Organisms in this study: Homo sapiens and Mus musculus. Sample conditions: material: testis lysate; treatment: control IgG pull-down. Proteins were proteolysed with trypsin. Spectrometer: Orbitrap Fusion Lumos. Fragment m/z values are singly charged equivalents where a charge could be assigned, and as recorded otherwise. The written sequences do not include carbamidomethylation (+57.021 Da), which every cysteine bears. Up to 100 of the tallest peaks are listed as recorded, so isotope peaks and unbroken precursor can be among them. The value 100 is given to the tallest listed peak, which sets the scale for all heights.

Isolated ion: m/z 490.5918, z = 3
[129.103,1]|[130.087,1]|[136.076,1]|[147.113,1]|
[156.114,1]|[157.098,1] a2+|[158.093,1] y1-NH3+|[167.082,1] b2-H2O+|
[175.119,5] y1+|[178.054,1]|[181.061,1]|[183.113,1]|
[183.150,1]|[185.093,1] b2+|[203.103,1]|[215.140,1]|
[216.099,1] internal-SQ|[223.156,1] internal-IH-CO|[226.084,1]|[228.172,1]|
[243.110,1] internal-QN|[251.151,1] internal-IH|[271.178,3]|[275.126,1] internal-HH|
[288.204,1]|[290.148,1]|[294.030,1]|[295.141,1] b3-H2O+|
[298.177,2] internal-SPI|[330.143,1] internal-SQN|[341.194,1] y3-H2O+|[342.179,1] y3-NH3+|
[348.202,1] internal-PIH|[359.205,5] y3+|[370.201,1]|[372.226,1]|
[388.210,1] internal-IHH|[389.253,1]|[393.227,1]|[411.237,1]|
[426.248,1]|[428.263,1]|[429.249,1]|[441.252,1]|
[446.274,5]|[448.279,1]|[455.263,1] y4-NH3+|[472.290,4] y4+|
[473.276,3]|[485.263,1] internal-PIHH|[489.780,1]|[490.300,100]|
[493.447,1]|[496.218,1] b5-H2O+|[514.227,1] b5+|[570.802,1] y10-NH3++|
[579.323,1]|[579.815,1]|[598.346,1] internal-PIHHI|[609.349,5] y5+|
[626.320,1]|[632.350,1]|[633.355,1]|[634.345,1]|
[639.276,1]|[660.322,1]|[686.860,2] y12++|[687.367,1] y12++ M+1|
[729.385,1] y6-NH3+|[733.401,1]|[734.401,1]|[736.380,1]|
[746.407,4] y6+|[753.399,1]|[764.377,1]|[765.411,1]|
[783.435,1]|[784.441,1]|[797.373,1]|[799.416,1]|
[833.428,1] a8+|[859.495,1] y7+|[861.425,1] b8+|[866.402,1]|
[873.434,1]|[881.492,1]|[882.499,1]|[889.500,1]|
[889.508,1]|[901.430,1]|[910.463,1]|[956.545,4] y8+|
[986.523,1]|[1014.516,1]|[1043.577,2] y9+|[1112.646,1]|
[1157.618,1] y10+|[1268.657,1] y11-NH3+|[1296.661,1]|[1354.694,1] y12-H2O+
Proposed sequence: PSQNSPIHHIPSR
Confidence: 0.99
Elemental formula: C63H100N22O19 | Calculated mass: 1468.7535 Da | Precursor error: +0.0 ppm | Bonds covered: 11 of 12 | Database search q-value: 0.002 | Neutral mass: 1468.754 Da | Stretches of unproven order: P11-S12